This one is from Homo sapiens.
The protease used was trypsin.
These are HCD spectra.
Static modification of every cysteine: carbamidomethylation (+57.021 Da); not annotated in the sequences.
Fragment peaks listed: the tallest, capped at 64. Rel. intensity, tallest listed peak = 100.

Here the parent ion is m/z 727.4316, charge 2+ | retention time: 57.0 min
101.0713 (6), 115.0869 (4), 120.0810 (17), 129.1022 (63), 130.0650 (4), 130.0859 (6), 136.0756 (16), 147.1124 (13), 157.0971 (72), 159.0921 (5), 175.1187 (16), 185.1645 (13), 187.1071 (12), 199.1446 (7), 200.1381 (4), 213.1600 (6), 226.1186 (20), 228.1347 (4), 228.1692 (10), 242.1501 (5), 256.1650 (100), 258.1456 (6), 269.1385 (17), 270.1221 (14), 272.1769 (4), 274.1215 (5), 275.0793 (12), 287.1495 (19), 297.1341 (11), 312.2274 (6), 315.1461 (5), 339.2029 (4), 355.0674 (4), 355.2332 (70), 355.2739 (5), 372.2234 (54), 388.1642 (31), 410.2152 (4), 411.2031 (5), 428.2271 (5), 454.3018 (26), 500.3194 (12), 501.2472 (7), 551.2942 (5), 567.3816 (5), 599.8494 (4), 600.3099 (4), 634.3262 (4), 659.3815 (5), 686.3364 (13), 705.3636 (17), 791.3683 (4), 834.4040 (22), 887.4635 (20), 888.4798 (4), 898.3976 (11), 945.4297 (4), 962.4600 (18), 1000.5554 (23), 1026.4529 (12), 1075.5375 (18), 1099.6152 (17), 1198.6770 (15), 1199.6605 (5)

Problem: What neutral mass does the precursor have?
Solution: Computed: 1452.849 Da. Method: (m/z − 1.00728) × 2.

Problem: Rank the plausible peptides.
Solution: [Carbamyl]-LVVVLCNLKPQK
Est. probability: 0.99

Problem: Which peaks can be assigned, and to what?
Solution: 256.1650 -> b2, 157.0971 -> b1, 355.2332 -> b3, 129.1022 -> a1, 372.2234 -> y3, 388.1642 -> LCN internal, 454.3018 -> b4, 1000.5554 -> y8, 226.1186 -> PQ internal, 887.4635 -> y7, 1099.6152 -> y9, 1198.6770 -> y10, 185.1645 -> VL-CO internal, 147.1124 -> y1, 275.0793 -> CN internal, 500.3194 -> y4, 228.1692 -> a2, 501.2472 -> LCNL internal, 199.1446 -> VV internal, 130.0859 -> y1-NH3, 258.1456 -> y2-NH3, 213.1600 -> VL internal, 101.0713 -> imm. Q, 312.2274 -> VVL internal, 274.1215 -> LC internal, 567.3816 -> b5, 228.1347 -> NL internal, 599.8494 -> y10²⁺, 200.1381 -> NL-CO internal

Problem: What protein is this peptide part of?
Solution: Tyrosine--tRNA ligase, cytoplasmic (YARS1, P54577), residues 419 to 430.

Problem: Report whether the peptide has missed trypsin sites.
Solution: Zero.